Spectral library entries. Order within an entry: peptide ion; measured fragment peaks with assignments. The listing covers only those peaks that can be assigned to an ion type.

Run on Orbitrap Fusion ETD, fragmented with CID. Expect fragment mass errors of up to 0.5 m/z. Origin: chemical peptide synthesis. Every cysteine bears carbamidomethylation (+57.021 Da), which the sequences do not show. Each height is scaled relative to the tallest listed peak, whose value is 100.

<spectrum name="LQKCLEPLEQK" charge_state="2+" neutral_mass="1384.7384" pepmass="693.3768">
<mz_array>225.1 242.1 257.0 258.0 275.1 370.2 386.1 404.2 513.2 517.3 530.2 572.9 596.3 614.3 615.3 628.3 636.9 643.3 644.2 684.6 725.3 743.3 754.3 755.3 772.4 773.3 856.4 857.4 982.4 983.4 998.4 999.4 1016.4 1017.4 1111.5 1112.5 1126.4 1144.4 1145.4 1239.5 1240.5</mz_array>
<intensity_array>4 13 4 6 8 3 7 3 4 2 16 100 7 87 15 15 10 15 3 16 10 23 5 6 45 9 29 6 8 3 4 7 77 20 26 7 3 45 12 7 3</intensity_array>
<label>"b2-NH3" "b2" "y2-H2O" "y2-NH3" "y2" "b3" "y3-H2O" "y3" "b4-NH3" "y4" "b4" "y9 2+" "y5-H2O" "y5" "y5 isotope" "y10-H2O 2+ or y10-NH3 2+" "y10 2+" "b5" "b5 isotope" "precursor-H2O 2+" "y6-H2O" "y6" "b6-H2O" "b6-NH3" "b6" "b6 isotope" "y7" "y7 isotope" "b8" "b8 isotope" "y8-H2O" "y8-NH3" "y8" "y8 isotope" "b9" "b9 isotope" "y9-H2O" "y9" "y9 isotope" "b10" "b10 isotope"</label>
</spectrum>
Estimated probability: 0.99

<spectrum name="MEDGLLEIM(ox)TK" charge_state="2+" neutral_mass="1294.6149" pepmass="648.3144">
<mz_array>233.0 248.1 261.0 376.0 395.1 415.1 433.1 508.2 509.2 518.2 528.1 529.2 546.1 547.1 619.3 637.2 638.3 639.3 641.3 659.2 660.2 732.4 750.4 751.3 770.3 788.2 789.2 863.4 883.3 901.3 902.3 920.4 921.4 1017.4 1035.4 1036.4 1048.3 1049.3 1149.5 1164.5 1165.4</mz_array>
<intensity_array>6 3 16 11 20 3 4 33 4 12 9 2 31 4 4 63 11 48 2 10 2 3 100 17 4 17 3 7 2 13 4 19 5 2 60 16 7 2 4 6 2</intensity_array>
<label>"a2" "y2" "b2" "b3" "y3" "b4-H2O" "b4" "y4" "y4 isotope" "y9 2+ or a5" "b5-H2O" "b5-H2O isotope" "b5" "b5 isotope" "y5-H2O" "y5" "y5 isotope" "precursor-H2O 2+" "b6-H2O" "b6" "b6 isotope" "y6-H2O" "y6" "y6 isotope" "b7-H2O" "b7" "b7 isotope" "y7" "b8-H2O" "b8" "b8 isotope" "y8" "y8 isotope" "y9-H2O" "y9" "y9 isotope" "b9" "b9 isotope" "b10" "y10" "y10 isotope"</label>
</spectrum>
Estimated probability: 0.99

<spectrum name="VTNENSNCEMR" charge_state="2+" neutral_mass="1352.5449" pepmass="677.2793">
<mz_array>306.1 435.2 444.1 541.1 558.2 577.2 595.1 596.1 627.8 645.0 645.9 668.1 709.2 796.2 797.2 910.3 911.3 1039.3 1048.4 1153.3 1154.2 1162.4 1179.4</mz_array>
<intensity_array>11 5 7 4 9 38 11 4 23 37 20 100 14 27 5 31 8 10 4 10 4 4 4</intensity_array>
<label>"y2" "y3" "b4" "b5-NH3" "b5" "y9 2+" "y4" "y4 isotope" "y10 2+" "b6" "b6 isotope" "precursor-H2O 2+" "y5" "y6" "y6 isotope" "y7" "y7 isotope" "y8" "b9" "y9" "y9 isotope" "b10-NH3" "b10"</label>
</spectrum>
Estimated probability: 0.99

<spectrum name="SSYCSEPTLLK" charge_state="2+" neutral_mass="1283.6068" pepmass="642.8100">
<mz_array>260.1 320.1 373.2 480.1 498.1 555.8 571.3 572.3 585.1 599.3 633.8 696.1 697.2 700.3 701.3 714.2 787.4 788.4 947.4 948.4 1025.3 1026.4 1120.4 1138.4 1139.4</mz_array>
<intensity_array>3 7 1 2 7 56 21 3 2 2 100 4 1 9 2 5 27 6 21 5 5 1 2 9 3</intensity_array>
<label>"y2" "b3-H2O" "y3" "b4-H2O" "b4" "y9 2+" "y5" "y5 isotope" "b5" "y10 2+" "precursor-H2O 2+" "b6-H2O" "b6-H2O isotope" "y6" "y6 isotope" "b6" "y7" "y7 isotope" "y8" "y8 isotope" "b9" "b9 isotope" "b10-H2O" "b10" "b10 isotope"</label>
</spectrum>
Estimated probability: 0.99